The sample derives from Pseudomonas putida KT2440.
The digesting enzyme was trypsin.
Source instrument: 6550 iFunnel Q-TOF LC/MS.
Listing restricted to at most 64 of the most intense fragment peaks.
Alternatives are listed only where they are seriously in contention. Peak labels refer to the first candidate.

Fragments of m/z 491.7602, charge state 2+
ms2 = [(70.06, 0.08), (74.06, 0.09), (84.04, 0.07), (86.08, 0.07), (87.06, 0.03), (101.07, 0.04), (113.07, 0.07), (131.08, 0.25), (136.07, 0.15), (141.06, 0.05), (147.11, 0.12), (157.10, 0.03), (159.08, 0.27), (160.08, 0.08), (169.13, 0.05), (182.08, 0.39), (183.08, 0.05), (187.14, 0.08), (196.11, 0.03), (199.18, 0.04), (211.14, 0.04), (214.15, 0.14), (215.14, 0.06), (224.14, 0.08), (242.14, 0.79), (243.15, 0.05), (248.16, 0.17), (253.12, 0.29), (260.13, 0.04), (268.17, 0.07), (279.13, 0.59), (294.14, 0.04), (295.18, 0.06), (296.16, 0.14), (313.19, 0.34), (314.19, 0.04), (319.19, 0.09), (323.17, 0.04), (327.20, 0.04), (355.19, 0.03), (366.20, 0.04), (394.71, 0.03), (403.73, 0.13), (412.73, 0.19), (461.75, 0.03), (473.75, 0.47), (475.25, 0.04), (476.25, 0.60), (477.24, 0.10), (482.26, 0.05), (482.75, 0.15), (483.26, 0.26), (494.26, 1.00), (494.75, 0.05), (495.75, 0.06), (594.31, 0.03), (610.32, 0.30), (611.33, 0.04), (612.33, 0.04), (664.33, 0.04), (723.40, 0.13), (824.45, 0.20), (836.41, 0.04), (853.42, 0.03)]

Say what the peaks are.
y1+ +K: 147.11
y2+ +T: 248.16
y3+ +A: 319.19
y4+ +Y: 482.26
y5+ +Q: 610.32
y6+ +L: 723.40
y7+ +T: 824.45
y7++: 412.73
b3+ +GTT: 260.13
b6+ +LQY: 664.33
b8+ +AT: 836.41
y7-H2O++: 403.73
b2-H2O+: 141.06
b4-H2O+: 355.19
a2+: 131.08
parent-H2O++: 482.75
parent-NH3++: 483.26
LQYA internal: 476.25
Imm-T: 74.06
Imm-Q-NH3: 84.04
Imm-Q: 101.07
Imm-Y: 136.07

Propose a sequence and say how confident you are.
GTTLQYATK - very high, 99%